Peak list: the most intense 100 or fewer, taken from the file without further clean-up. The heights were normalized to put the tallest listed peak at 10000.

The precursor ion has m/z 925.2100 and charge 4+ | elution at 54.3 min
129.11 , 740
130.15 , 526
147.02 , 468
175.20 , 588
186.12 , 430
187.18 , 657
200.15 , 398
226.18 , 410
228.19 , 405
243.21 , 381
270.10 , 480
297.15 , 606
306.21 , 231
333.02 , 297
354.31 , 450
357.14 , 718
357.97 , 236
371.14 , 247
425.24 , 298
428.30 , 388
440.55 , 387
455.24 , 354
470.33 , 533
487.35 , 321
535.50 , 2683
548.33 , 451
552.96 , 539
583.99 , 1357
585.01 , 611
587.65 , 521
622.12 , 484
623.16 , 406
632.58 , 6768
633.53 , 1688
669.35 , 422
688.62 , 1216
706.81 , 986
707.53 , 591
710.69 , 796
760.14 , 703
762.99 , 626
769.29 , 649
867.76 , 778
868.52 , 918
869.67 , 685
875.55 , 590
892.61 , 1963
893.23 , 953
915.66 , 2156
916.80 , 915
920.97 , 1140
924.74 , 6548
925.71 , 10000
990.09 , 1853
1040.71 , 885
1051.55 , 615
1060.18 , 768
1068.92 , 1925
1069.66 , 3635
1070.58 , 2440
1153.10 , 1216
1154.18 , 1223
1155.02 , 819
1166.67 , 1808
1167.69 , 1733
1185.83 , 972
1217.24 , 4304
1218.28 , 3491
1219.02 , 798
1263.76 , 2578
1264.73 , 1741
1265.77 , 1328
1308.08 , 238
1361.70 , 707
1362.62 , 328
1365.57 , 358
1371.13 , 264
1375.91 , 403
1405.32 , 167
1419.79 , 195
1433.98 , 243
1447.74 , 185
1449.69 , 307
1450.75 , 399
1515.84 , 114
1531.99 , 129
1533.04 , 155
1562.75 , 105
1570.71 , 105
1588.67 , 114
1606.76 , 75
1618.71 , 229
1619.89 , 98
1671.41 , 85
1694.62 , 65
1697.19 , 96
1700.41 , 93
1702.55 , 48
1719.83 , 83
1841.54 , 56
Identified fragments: none made
Proposed peptide: no reliable match
Observed mass: 3696.811 Da

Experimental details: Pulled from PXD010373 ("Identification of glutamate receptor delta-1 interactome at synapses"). Source species: Mus musculus. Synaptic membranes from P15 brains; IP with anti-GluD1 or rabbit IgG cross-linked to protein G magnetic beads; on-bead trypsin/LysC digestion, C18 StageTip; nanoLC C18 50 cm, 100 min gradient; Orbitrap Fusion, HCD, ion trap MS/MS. Sample conditions: strain: Swiss; material: brain synaptic membrane fraction; time: postnatal day 15; extract: immunoprecipitation, on-bead tryptic digest. Enzyme used for proteolysis: trypsin. Instrument = Orbitrap Fusion Lumos; fragmentation = HCD. Expect fragment mass errors of up to 0.5 m/z.